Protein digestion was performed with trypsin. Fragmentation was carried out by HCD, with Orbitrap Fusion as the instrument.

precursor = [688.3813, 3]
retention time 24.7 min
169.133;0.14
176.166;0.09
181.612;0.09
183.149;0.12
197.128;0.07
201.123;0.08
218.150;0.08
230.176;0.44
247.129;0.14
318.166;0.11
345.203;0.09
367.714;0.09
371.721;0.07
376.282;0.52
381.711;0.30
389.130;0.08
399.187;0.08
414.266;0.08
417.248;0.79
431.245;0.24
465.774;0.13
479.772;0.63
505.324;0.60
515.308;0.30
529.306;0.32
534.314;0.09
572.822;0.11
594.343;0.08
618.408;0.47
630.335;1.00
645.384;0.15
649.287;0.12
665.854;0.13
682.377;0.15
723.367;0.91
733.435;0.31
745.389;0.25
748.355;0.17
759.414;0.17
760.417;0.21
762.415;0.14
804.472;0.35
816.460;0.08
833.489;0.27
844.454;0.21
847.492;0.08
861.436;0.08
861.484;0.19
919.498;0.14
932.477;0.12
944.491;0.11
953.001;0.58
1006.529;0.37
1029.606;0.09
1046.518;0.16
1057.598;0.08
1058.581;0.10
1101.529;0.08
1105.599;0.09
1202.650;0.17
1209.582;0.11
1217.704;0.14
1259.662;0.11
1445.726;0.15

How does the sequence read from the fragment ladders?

A neutral mass of 2062.122 Da follows from the precursor at m/z 688.3813 with charge 3+.

With water plus a proton (19.018) as the starting point, the y ladder from the C-terminus reads:
y1 376.282: +357.264 = K(+229.16)
y2 505.324: +129.042 = E
y3 618.408: +113.084 = L/I
y4 733.435: +115.027 = D
y5 804.472: +71.037 = A
y6 919.498: +115.026 = D
y7 1006.529: +87.031 = S
y8 1105.599: +99.070 = V
y9 1202.650: +97.051 = P
Gap from the last y ion to MH+: 860.48 = a gap of unknown composition

b ions, from the N-terminus, starting at a proton (1.007):
b1 345.203: +344.196 = D with the terminal +229.16
b ion 762.415: +417.212 = a gap of unknown composition
b ion 861.484: +99.069 = V
b ion 1057.598: +196.114 = possibly P + V
b ion 1259.662: +202.064 = possibly A + M, or D + S
b ion 1445.726: +186.064 = possibly W, or A + D, or E + G
Subtract the last b ion from the whole peptide (MH+, less water): 599.39 = a gap of unknown composition

Combined: (+229.16)-D(417.212 Da)VPVSDADLEK(+229.16). These steps give only the mass of each gap. I and L are not distinguished.

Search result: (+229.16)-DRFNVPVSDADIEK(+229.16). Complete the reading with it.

- RFN: calculated 417.212, observed 417.212
The peptide's calculated mass is 2062.110 Da.

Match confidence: 99%
Assignments: {"b9^2+": 630.335, "b11^2+": 723.367, "b6^2+": 479.772, "y2": 505.324, "y1": 376.282, "y3": 618.408, "y7": 1006.529, "y5": 804.472, "b7^2+": 529.306, "y4": 733.435, "b4^2+": 381.711, "a5": 833.489, "b4-17": 745.389, "b5^2+": 431.245, "b5-17": 844.454, "b5": 861.484, "y9": 1202.650, "parent-18^3+": 682.377, "b11": 1445.726, "y6": 919.498, "b4": 762.415, "internal VP-28": 169.133, "b10^2+": 665.854, "b8^2+": 572.822, "b9": 1259.662, "y8": 1105.599, "b1": 345.203, "a7": 1029.606, "internal PVSD": 399.187, "b7": 1057.598, "internal SDAD": 389.130, "internal VP": 197.128}